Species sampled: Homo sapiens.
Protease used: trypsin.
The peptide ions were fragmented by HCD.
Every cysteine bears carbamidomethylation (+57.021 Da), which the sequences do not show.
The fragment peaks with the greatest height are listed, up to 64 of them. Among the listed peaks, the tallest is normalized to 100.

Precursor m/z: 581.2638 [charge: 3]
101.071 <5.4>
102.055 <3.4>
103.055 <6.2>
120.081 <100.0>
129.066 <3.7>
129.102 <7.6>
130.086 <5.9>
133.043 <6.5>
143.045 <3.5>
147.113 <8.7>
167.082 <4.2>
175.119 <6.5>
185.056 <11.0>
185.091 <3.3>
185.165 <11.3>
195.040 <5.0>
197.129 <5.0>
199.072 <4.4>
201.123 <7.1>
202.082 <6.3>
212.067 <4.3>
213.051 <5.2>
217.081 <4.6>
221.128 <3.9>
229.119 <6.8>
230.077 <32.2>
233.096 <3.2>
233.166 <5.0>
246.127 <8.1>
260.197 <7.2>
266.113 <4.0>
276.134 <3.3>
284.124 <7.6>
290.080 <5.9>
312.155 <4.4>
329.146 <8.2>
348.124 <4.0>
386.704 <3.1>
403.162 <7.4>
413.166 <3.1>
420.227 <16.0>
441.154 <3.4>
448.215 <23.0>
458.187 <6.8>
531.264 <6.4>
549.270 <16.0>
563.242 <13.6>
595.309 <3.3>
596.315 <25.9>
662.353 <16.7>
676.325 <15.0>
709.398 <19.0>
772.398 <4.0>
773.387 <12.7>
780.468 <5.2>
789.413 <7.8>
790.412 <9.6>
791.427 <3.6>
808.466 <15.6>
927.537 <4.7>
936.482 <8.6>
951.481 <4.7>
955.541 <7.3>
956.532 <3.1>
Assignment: DNVEMDTFQIECLK, 0.99
Molecular formula: C73H116N18O27S2
Precursor error: -0.2 ppm
Backbone bonds with an ion: 9 of 13
Protein's organism: Homo sapiens
Stretches of unproven order: D1-N2, M5-F8
Identified fragments:
Imm-F	120.081
b2	230.077
y5	662.353
y3	420.227
y4	549.270
y6-NH3	773.387
y6	790.412
y1	147.113
b3	329.146
y1-H2O	129.102
internal-IEC	403.162
y2	260.197
internal-VE-CO	201.123
internal-VE	229.119
b4	458.187
Imm-C(cam)	133.043
y4-H2O	531.264
a2	202.082
internal-EC	290.080
y1-NH3	130.086
Imm-Q	101.071
b2-NH3	213.051
internal-DT	217.081
internal-DT-H2O	199.072
b2-H2O	212.067
y6-H2O	772.398
internal-MDT	348.124
Imm-E	102.055
internal-FQ	276.134
y6-H2O^2	386.704